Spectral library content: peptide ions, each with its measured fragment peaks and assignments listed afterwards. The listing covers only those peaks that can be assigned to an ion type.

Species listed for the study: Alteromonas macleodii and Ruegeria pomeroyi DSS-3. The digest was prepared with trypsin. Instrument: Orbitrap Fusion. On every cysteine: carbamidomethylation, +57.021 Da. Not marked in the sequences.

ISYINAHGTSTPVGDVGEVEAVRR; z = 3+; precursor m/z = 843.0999
173.128	8	a2
175.119	38	y1
201.123	15	b2
228.134	9	int IN
251.101	8	int SY
251.167	9	y4(2+)
299.171	6	int INA
346.176	48	b3-H2O
364.186	25	b3
365.225	9	y6(2+)
369.176	10	int PVGD
391.198	8	int YIN
501.324	7	y4
507.788	67	y9(2+)
662.350	8	b6
691.873	16	y13(2+)
722.040	18	y21(3+)
742.397	8	y14(2+)
771.410	14	a7
776.394	15	y22(3+)
785.917	14	y15(2+)
799.408	12	b7
805.409	11	y23(3+)
836.437	26	y16(2+)
837.097	13	prec-H2O(3+)
837.432	40	prec-NH3(3+)
855.935	11	y17-H2O(2+)
864.946	100	y17(2+)
898.475	9	y8-NH3
924.968	8	y18-NH3(2+)
933.475	74	y18(2+)
968.995	33	y19(2+)
1014.568	19	y9
1017.502	13	y20-NH3(2+)
1026.017	53	y20(2+)
1082.553	10	y21(2+)
1164.099	9	y22(2+)
1169.594	6	y11-NH3
1186.617	6	y11
1207.611	8	y23(2+)
Conf.: very strong, 99%

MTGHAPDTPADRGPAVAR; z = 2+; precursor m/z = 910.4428
167.092	7	int GH-CO
175.118	65	y1
195.087	7	int GH
209.103	6	int HA
266.124	5	int GHA
367.172	18	int TGHA
399.180	23	a4
427.176	51	b4
470.220	31	a5
498.213	94	b5
555.804	100	y11(2+)
570.337	40	y6
661.843	24	y13(2+)
692.281	5	b7-H2O
697.351	6	y14(2+)
697.857	6	y14(2+) isotope
709.410	17	y7-NH3
710.293	57	b7
726.437	65	y7
765.895	7	y15(2+)
794.399	6	y16(2+)
811.334	6	b8
901.441	56	prec-H2O(2+)
901.939	70	prec-NH3(2+)
1092.585	20	y11-H2O
1094.438	29	b11
1110.595	46	y11
1250.547	8	b12
1305.656	48	y13-NH3
1322.677	18	y13
1645.787	9	b17
Conf.: very strong, 99%